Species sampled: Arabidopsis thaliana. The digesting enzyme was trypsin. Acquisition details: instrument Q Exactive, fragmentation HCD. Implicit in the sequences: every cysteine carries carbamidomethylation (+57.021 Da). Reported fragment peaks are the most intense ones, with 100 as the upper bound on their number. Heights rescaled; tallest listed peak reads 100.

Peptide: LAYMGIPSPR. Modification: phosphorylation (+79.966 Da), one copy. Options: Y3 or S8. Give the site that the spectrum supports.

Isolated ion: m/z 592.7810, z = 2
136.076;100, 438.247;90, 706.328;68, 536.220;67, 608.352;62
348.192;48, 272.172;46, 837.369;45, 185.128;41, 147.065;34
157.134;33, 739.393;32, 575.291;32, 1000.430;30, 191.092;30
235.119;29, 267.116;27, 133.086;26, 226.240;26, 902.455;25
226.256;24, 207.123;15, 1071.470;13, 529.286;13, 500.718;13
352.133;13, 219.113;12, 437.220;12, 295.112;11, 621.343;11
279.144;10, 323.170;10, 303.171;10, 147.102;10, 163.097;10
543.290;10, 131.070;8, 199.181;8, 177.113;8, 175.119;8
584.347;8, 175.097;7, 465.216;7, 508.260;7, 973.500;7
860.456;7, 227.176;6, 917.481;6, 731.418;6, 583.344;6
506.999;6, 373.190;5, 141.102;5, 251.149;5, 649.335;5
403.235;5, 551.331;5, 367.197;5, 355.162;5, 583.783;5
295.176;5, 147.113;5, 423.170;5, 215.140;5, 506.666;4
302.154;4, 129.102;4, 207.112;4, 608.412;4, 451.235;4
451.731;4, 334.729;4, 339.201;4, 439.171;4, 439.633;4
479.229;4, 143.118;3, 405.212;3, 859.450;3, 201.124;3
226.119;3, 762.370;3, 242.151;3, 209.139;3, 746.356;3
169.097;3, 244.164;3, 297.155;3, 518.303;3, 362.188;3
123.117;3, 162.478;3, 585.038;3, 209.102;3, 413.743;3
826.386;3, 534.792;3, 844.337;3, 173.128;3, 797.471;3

There is a fit between b3 at 348.192, y4 at 536.220 and y6 at 706.328 and S8, and none between b3 at 348.192, y4 at 536.220 and y6 at 706.328 and Y3. S8 is the site: LAYMGIPS[Phospho]PR.

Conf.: firm, 99%
Fragment matches: 136.08 Y immonium; 157.13 a2; 175.12 y1; 185.13 b2; 267.12 YM-CO internal; 272.17 y2; 295.11 YM internal; 302.15 MGI internal; 348.19 b3; 352.13 YMG internal; 423.17 AYMG internal; 438.25 y4-H3PO4; 439.17 y3; 451.24 a4; 451.73 y8-H3PO4²⁺; 465.22 YMGI internal; 479.23 b4; 500.72 y8²⁺; 536.22 y4; 551.33 y5-H3PO4; 608.35 y6-H3PO4; 621.34 a6; 649.34 b6; 706.33 y6; 739.39 y7-H3PO4; 837.37 y7; 902.46 y8-H3PO4; 973.50 y9-H3PO4; 1000.43 y8; 1071.47 y9